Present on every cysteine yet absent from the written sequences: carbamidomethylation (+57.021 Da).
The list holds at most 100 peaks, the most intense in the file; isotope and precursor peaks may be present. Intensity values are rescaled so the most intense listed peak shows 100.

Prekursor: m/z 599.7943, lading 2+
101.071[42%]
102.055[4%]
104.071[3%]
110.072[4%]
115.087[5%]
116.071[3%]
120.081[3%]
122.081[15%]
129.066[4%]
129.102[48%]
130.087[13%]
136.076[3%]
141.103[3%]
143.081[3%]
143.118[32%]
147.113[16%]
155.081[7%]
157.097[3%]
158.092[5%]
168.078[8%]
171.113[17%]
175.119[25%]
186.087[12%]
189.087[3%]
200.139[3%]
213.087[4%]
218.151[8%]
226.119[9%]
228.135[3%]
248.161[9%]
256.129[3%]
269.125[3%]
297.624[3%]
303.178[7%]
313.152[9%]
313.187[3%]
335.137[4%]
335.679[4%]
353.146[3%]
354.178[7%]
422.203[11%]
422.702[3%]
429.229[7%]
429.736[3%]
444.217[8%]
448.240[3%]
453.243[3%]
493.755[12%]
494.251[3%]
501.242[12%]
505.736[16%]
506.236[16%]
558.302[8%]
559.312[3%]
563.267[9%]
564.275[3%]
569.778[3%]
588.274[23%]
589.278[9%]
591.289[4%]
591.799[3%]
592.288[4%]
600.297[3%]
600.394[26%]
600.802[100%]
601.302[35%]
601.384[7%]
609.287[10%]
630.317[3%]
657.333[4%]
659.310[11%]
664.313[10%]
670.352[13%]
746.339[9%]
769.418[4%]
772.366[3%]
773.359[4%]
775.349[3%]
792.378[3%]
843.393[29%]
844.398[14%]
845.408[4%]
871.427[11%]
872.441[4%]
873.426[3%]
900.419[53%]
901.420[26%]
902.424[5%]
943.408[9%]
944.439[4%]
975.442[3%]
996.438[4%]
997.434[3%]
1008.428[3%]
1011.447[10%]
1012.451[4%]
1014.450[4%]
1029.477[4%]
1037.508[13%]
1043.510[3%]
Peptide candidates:
1. AVQGPSASGPGDR, almost certain
Mods: none | Monoisotopic mass: 1197.5738 Da | Explained intensity: 41% | Bond coverage: 9 of 12 | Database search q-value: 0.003 | From protein: Uncharacterized protein (D9Q98_010144, A0A9D4YWD8) | Residues: 35-47 | Residues whose order the peaks leave open: A1-V2, P10-D12
Marked peaks: imm Q at 101.07, a2 at 143.12, y1-NH3 at 158.09, b2 at 171.11, y1 at 175.12, PSA internal at 256.13, GPSA internal at 313.15, y9 2+ at 422.20, y9 2+ isotope at 422.70, y4 at 444.22, b5 at 453.24, y5 at 501.24, y11-H2O 2+ at 505.74, y11-H2O 2+ isotope at 506.24, y6 at 588.27, y6 isotope at 589.28, precursor-NH3 2+ at 591.29, y7 at 659.31, y8 at 746.34, y9 at 843.39, y9 isotope at 844.40, y9 2nd isotope at 845.41, y10 at 900.42, y10 isotope at 901.42, y10 2nd isotope at 902.42, y11-NH3 at 1011.45, y11-NH3 isotope at 1012.45

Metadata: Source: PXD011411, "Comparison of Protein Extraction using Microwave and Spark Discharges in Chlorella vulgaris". This sample is of Chlorella vulgaris origin. Conditions of this sample: material: whole cells; treatment: spark discharge; extract: pellet; time: directly processed. Digested with trypsin. Instrument: Q Exactive; fragmentation: HCD.